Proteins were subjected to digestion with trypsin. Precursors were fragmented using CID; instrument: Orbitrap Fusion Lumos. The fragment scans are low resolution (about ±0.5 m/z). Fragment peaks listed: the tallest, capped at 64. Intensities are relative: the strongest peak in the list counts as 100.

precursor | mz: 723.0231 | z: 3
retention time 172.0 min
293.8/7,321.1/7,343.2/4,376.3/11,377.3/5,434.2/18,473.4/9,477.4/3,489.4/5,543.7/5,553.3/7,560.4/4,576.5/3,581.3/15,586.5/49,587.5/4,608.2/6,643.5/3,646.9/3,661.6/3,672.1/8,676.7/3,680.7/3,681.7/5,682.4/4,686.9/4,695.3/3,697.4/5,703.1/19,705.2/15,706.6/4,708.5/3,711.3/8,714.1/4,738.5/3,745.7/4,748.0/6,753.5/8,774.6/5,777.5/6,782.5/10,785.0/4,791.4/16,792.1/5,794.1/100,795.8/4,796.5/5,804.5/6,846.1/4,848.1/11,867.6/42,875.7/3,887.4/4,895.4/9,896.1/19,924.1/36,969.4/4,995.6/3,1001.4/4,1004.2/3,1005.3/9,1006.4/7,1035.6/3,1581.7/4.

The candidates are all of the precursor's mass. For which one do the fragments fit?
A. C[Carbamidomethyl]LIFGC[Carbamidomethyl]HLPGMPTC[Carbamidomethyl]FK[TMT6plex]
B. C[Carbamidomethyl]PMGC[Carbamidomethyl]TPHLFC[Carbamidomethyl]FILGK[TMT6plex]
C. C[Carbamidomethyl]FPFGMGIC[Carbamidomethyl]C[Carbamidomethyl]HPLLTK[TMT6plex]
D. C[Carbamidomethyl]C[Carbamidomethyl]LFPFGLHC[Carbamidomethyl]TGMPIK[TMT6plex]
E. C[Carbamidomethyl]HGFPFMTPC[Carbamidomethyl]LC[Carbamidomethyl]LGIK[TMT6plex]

Answer: D
Matched b and y ions stand at 6 for A, 7 for B, 7 for C, 23 for D and 6 for E.

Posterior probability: 0.99
Assignments:
293.8 y3^2
321.1 b2
376.3 y1
434.2 b3
489.4 y2
553.3 a4
581.3 b4
586.5 y3
587.5 y3 13C
643.5 y9^2
646.9 b10^2
672.1 y10^2
697.4 b11^2
774.6 y5
782.5 b13-H2O^2
785.0 y12-H2O^2
791.4 b13^2
794.1 y12^2
867.6 y13^2
875.7 y6
887.4 b15-H2O^2
924.1 y14^2
1004.2 y15^2
1035.6 y7
1581.7 b13